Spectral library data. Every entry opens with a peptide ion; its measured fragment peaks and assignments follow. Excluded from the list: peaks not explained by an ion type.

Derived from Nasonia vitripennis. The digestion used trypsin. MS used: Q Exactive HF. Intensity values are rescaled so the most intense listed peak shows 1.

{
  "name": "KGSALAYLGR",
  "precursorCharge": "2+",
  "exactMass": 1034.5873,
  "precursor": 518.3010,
  "m_z": [84.081, 86.097, 101.107, 136.075, 169.097, 175.119, 186.124, 215.114, 232.141, 256.129, 327.164, 344.196, 345.225, 429.282, 457.273, 508.286, 509.294, 528.319, 579.323, 692.407, 763.440, 850.478, 907.497],
  "RelativeIntensity": [1.000, 0.247, 0.085, 0.172, 0.049, 0.111, 0.104, 0.019, 0.023, 0.020, 0.022, 0.044, 0.047, 0.046, 0.026, 0.117, 0.154, 0.019, 0.291, 0.181, 0.085, 0.182, 0.459],
  "label": ["imm(K-17)", "imm(L/I)", "a(1)", "imm(Y)", "b(2)-17", "y(1)", "b(2)", "y(2)-17", "y(2)", "b(3)-17", "b(4)-17", "b(4)", "y(3)", "a(5)", "b(5)", "y(4)", "parent-18(2+)", "b(6)", "y(5)", "y(6)", "y(7)", "y(8)", "y(9)"]
}
Confidence in the match: secure